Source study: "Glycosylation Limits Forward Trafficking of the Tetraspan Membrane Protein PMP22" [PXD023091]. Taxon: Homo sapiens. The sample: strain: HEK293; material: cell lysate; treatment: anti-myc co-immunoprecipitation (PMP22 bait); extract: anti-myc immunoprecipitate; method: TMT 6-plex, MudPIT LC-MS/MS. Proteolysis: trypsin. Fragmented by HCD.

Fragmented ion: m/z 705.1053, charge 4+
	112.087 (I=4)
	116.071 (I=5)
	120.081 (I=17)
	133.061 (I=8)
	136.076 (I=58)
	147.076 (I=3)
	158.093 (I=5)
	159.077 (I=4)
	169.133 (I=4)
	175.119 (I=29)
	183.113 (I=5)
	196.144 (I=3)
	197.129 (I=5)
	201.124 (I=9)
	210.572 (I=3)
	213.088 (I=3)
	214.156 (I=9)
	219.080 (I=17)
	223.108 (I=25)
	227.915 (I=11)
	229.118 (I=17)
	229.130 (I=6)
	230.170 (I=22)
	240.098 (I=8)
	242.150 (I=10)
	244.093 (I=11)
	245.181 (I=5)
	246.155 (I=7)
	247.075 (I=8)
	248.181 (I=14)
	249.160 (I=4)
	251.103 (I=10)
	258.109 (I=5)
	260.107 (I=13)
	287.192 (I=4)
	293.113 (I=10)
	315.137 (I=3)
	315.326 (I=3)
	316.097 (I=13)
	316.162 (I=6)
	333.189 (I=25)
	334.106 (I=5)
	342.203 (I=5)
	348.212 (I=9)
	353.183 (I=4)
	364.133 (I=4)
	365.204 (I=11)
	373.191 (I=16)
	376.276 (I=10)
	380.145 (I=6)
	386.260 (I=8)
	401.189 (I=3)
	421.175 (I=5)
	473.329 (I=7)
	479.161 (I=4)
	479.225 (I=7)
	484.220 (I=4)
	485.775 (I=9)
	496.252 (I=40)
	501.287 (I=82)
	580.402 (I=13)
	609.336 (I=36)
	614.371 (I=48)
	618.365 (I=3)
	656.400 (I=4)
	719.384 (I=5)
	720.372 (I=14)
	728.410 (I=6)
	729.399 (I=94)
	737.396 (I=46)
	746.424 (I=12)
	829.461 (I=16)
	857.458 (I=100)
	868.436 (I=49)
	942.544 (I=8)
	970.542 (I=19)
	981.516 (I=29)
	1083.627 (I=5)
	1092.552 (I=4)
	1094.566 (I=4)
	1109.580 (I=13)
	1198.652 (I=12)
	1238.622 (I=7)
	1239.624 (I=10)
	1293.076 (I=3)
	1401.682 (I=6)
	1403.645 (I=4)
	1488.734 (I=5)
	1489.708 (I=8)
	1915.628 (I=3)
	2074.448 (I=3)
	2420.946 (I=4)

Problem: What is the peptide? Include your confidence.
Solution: [TMT6plex]-GVDLDQLLDMSYEQLMQLYSAR 99%

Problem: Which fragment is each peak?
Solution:
immonium R-NH3 112.087
immonium Y 136.076
y1-NH3 158.093
int. SA 159.077
y1 175.119
int. DL-CO 201.124
int. QL-CO 214.156
int. MS 219.080
int. SY-CO 223.108
int. DL 229.118
y2-NH3 229.130
cleaved tag 230.170
int. EQ-H2O 240.098
int. QL 242.150
int. DQ 244.093
y2 246.155
int. DM 247.075
int. SY 251.103
int. EQ 258.109
int. MQ 260.107
b1 287.192
int. YE 293.113
int. DMS-H2O 316.097
y3-NH3 316.162
y3 333.189
int. DMS 334.106
int. LLD 342.203
int. QLM 373.191
int. SYE 380.145
b2 386.260
int. YEQ 421.175
y4-NH3 479.225
y4 496.252
b3 501.287
y5 609.336
b4 614.371
y6-H2O 719.384
y6-NH3 720.372
b5 729.399
y6 737.396
a6 829.461
b6 857.458
y7 868.436
a7 942.544
b7 970.542
y8 981.516
b8 1083.627
y9-NH3 1092.552
y9 1109.580
b9 1198.652
y10 1238.622
y10 13C 1239.624
y11 1401.682

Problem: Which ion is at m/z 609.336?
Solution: The ion at m/z 609.336 is y5, corresponding to the last 5 residues (LYSAR), charge 1+.